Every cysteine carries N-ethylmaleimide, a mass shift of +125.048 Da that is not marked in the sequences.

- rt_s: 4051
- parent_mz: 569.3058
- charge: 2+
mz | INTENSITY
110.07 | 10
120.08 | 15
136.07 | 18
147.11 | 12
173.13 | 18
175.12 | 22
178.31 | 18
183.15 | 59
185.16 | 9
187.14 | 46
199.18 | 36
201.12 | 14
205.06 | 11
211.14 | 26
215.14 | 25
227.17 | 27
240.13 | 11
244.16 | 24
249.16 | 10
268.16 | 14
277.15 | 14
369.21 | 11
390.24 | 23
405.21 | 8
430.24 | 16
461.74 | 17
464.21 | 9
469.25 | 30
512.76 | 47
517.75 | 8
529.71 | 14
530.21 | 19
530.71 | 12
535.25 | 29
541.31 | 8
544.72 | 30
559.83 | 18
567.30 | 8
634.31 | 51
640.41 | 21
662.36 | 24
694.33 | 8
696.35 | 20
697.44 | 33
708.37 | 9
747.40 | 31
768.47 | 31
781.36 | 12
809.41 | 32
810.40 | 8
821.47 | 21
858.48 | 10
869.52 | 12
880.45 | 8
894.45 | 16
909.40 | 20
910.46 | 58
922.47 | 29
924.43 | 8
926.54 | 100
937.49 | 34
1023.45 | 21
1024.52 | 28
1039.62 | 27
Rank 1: LSGALEHWPK
Confidence: confident
Elemental formula: C53H80N14O14
Theoretical neutral mass: 1136.5978 Da
Matched intensity: 22%
Observed mass: 1136.597 Da
Termini: one end was not made by the enzyme
Order not shown by the fragments: none
Annotated peaks: 147.11 y1, 244.16 y2, 430.24 y3, 567.30 y4, 696.35 y5, 405.21 y6++, 880.45 y7, 937.49 y8, 469.25 y8++, 1024.52 y9, 512.76 y9++, 201.12 b2, 708.37 b7, 894.45 b8, 240.13 b3-H2O, 173.13 a2, 110.07 immonium H

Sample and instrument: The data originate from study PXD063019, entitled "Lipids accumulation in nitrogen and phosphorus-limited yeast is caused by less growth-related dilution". Organisms in this study: Yarrowia lipolytica and Rhodotorula toruloides. Recorded for this sample: strain: IFO0880; material: cells; method: label-free data-dependent acquisition, Orbitrap Fusion Lumos. Cleavage enzyme: trypsin. Method used for fragmentation: HCD.